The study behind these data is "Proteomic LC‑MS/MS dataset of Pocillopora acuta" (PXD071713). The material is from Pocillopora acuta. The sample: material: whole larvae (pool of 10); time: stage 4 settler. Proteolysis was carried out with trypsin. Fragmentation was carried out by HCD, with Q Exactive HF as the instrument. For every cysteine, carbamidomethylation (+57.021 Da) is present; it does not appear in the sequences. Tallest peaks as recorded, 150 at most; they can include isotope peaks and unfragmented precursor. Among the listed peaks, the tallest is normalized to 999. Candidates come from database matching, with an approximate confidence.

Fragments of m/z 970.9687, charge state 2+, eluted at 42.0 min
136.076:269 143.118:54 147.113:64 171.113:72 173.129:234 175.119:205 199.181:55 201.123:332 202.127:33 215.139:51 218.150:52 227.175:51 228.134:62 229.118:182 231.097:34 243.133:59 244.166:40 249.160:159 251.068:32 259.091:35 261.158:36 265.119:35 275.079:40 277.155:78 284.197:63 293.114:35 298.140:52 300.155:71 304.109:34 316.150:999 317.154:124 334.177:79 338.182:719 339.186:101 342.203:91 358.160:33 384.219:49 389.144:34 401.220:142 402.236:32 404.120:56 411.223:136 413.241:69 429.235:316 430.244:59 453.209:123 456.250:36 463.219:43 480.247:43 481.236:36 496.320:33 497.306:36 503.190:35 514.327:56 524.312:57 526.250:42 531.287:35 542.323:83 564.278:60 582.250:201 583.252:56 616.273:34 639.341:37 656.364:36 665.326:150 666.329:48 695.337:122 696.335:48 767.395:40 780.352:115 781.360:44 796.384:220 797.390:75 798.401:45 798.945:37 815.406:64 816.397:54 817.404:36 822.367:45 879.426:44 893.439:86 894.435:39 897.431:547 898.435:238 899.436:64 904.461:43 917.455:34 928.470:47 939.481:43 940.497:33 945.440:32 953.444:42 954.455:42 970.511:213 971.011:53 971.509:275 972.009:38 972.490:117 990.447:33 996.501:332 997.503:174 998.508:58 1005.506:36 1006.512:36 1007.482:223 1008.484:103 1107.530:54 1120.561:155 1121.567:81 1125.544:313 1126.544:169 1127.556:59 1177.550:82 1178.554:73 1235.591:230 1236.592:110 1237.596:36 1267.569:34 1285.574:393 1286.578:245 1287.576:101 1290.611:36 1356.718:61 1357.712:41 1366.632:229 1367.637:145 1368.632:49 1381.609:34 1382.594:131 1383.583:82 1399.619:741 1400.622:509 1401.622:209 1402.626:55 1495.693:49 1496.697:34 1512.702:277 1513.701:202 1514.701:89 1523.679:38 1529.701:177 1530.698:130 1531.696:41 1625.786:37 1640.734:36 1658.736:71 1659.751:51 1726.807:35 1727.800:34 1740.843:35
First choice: SLDLLNCEVTTIEDYR - confident
Modified residues: only the fixed ones; Molecular formula: C82H133N21O31S; Calculated monoisotopic mass: 1939.9197 Da; Mass error: +1.6 ppm; Bonds covered: 14 of 15; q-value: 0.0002; Precursor neutral mass: 1939.923 Da; Order taken from the database: S1-L2
Annotated peaks: 316.15 b3 | 1399.62 y11 | 338.18 y2 | 897.43 y7 | 1400.62 y11 isotope | 1285.57 y10 | 996.50 y8 | 201.12 b2 | 429.24 b4 | 1125.54 y9 | 1512.70 y12 | 136.08 imm. Y | 1286.58 y10 isotope | 898.44 y7 isotope | 173.13 a2 | 796.38 y6 | 1401.62 y11 2nd isotope | 175.12 y1 | 1513.70 y12 isotope | 582.25 y4 | 229.12 internal LD | 997.50 y8 isotope | 1126.54 y9 isotope | 411.22 b4-H2O | 1382.59 y11-NH3 | 317.15 b3 isotope | 453.21 y3 | 695.34 y5 | 339.19 y2 isotope | 1287.58 y10 2nd isotope | 342.20 internal LDL | 1514.70 y12 2nd isotope | 542.32 b5 | 797.39 y6 isotope | 899.44 y7 2nd isotope | 228.13 internal LN | 243.13 internal IE | 1127.56 y9 2nd isotope | 998.51 y8 2nd isotope | 524.31 b5-H2O | 404.12 internal NCE | 583.25 y4 isotope | 514.33 a5 | 199.18 internal LL-CO | 1402.63 y11 3rd isotope | 1107.53 y9-H2O | 816.40 b7 | 298.14 b3-H2O | 215.14 internal TI | 227.18 internal LL | 696.34 y5 isotope | 879.43 y7-H2O | 275.08 internal NC | 639.34 b6-NH3 | 1625.79 y13 | 656.36 b6 | 817.40 b7 isotope | 503.19 internal NCEV | 1267.57 y10-H2O | 1381.61 y11-H2O | 358.16 internal IED | 202.13 b2 isotope | 945.44 b8
Another precursor seems to contribute: YLGYTEEEVVSSDFIGDTHSSIFDAK, charge 3, m/z 970.45; its peaks: 147.11 y1 | 218.15 y2 | 277.16 b2 | 334.18 b3 | 480.25 y4 | 767.40 y7 | 1005.51 y9 | 1177.55 y11